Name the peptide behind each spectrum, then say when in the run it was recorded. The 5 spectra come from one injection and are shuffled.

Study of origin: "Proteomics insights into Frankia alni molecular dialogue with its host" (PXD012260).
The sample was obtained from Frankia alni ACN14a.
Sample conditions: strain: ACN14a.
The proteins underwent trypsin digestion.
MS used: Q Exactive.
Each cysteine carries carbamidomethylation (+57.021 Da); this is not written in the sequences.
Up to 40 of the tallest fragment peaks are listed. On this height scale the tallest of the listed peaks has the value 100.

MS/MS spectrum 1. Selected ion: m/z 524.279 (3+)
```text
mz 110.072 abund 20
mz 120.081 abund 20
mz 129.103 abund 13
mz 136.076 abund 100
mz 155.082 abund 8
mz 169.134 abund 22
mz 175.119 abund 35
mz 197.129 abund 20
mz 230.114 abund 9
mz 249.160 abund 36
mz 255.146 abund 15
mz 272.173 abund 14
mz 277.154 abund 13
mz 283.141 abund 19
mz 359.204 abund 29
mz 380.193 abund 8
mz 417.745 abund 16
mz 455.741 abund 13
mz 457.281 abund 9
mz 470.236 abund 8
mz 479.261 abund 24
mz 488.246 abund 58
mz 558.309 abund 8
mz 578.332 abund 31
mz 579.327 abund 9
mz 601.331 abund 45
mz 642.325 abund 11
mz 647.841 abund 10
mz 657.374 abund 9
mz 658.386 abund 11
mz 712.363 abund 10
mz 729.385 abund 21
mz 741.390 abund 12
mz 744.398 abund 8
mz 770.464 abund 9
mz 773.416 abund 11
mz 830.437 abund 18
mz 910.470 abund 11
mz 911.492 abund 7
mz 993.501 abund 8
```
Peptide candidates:
1) VPPGQVYTQIESPR (0.99)
Marked peaks:
136.08 → Y immonium
155.08 → int. PG
169.13 → a2
175.12 → y1
197.13 → b2
230.11 → int. TQ
255.15 → y2-NH3
272.17 → y2
283.14 → int. PGQ
359.20 → y3
380.19 → int. PPGQ
470.24 → y4-H2O
479.26 → b5
488.25 → y4
578.33 → b6
601.33 → y5
642.33 → int. PPGQVY
712.36 → y6-NH3
729.39 → y6
741.39 → b7
830.44 → y7
993.50 → y8
tR = 36.6 min

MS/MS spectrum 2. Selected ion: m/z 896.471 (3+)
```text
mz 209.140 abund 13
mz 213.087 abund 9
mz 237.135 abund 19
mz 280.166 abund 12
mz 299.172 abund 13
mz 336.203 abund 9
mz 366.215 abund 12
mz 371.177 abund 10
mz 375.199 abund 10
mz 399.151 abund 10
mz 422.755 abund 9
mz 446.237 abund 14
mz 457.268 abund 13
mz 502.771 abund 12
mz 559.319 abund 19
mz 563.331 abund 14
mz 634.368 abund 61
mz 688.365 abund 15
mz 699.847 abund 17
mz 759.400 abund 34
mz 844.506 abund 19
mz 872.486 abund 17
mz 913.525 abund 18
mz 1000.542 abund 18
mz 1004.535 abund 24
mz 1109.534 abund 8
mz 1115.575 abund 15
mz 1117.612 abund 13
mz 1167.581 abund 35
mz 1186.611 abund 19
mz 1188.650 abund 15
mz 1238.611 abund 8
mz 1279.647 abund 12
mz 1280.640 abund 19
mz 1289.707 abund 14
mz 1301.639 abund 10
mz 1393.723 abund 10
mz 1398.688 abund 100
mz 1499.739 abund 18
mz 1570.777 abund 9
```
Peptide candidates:
1) HVVVQAPLCLATPDADQLAELAAER (0.90)
Marked peaks:
209.14 → a2
213.09 → int. PD
237.14 → b2
280.17 → y5++
299.17 → int. VQA
336.20 → b3
366.22 → b7++
371.18 → int. PLC
375.20 → y3
399.15 → int. PDAD
422.76 → b8++
446.24 → y4
502.77 → b9++
559.32 → y5
563.33 → b5
634.37 → b6
688.37 → y6
699.85 → y13++
759.40 → y7
844.51 → b8
872.49 → y8
1000.54 → y9
1004.54 → b9
1115.58 → y10
1117.61 → b10
1186.61 → y11
1188.65 → b11
1289.71 → b12
1301.64 → y12
1398.69 → y13
1499.74 → y14
1570.78 → y15
tR = 55.4 min

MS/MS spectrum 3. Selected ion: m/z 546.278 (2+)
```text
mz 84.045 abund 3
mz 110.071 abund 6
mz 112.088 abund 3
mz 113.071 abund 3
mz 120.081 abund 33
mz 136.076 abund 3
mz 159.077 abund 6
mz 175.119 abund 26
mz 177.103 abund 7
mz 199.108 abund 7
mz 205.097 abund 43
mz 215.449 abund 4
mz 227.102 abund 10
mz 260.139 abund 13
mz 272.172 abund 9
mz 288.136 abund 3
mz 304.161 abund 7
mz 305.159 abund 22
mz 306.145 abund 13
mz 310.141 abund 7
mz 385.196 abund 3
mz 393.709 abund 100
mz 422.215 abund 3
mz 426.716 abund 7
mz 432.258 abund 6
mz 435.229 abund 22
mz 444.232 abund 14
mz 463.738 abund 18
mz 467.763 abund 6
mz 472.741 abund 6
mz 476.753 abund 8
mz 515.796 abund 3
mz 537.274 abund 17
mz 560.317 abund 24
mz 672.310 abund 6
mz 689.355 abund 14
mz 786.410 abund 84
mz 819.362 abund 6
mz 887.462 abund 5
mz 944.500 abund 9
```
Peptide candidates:
1) FGTPEQKER (0.99)
Marked peaks:
84.05 → E-H2O immonium
112.09 → R-NH3 immonium
120.08 → F immonium
159.08 → int. GT
175.12 → y1
177.10 → a2
199.11 → int. TP
205.10 → b2
227.10 → int. PE
288.14 → b3-H2O
304.16 → y2
306.15 → b3
385.20 → y6-NH3++
393.71 → y6++
432.26 → y3
435.23 → y7-H2O++
444.23 → y7++
463.74 → y8-H2O++
472.74 → y8++
537.27 → precursor-H2O++
560.32 → y4
689.36 → y5
786.41 → y6
887.46 → y7
tR = 11.2 min

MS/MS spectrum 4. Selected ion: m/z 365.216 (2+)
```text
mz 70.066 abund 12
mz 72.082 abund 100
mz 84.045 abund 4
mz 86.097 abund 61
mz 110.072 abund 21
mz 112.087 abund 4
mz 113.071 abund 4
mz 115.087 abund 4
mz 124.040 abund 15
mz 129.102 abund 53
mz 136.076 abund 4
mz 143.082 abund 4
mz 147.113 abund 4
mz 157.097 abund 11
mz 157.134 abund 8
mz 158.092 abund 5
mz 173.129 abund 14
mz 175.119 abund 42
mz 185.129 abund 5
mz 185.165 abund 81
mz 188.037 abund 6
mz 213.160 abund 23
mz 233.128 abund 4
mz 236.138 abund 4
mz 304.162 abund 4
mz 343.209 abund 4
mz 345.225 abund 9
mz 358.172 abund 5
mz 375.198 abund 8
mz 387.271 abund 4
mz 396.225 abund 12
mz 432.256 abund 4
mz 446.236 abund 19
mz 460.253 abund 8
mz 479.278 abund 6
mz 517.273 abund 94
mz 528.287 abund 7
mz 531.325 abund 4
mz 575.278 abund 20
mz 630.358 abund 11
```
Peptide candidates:
1) VLAAAER (0.85)
2) VIAAAER (0.15)
Marked peaks for the first candidate:
72.08 → V immonium
84.05 → E-H2O immonium
86.10 → L/I immonium
112.09 → R-NH3 immonium
115.09 → int. AA-CO
143.08 → int. AA
157.13 → int. LA-CO
158.09 → y1-NH3
175.12 → y1
185.13 → int. LA
185.17 → a2
213.16 → b2
304.16 → y2
358.17 → y3-NH3
375.20 → y3
446.24 → y4
517.27 → y5
630.36 → y6
tR = 14.1 min

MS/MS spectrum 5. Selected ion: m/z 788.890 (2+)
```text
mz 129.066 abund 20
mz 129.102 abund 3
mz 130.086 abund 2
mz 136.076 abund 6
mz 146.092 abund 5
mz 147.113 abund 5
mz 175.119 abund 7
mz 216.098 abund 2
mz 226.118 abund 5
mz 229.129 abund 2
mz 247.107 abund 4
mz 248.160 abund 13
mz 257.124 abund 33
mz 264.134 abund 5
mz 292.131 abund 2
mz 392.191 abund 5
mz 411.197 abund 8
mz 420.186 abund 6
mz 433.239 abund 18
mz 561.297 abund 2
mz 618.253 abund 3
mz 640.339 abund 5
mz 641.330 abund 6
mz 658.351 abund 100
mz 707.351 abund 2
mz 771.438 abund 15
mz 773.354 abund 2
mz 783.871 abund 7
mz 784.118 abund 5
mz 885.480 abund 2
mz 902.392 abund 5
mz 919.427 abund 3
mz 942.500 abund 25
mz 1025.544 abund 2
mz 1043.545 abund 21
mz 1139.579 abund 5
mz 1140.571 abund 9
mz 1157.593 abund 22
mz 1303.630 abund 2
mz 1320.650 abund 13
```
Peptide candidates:
1) GAQYNTGNLPQGQTK (0.99)
Marked peaks:
129.07 → b2
129.10 → y1-H2O
130.09 → y1-NH3
136.08 → Y immonium
147.11 → y1
216.10 → int. NT
226.12 → int. PQ
229.13 → a3
248.16 → y2
257.12 → b3
264.13 → int. QY-CO
292.13 → int. QY
392.19 → a4
411.20 → int. PQGQ
420.19 → b4
433.24 → y4
561.30 → y5
618.25 → b6-NH3
640.34 → y6-H2O
641.33 → y6-NH3
658.35 → y6
771.44 → y7
885.48 → y8
902.39 → b9-NH3
919.43 → b9
942.50 → y9
1025.54 → y10-H2O
1043.55 → y10
1139.58 → y11-H2O
1140.57 → y11-NH3
1157.59 → y11
1303.63 → y12-NH3
1320.65 → y12
tR = 22.4 min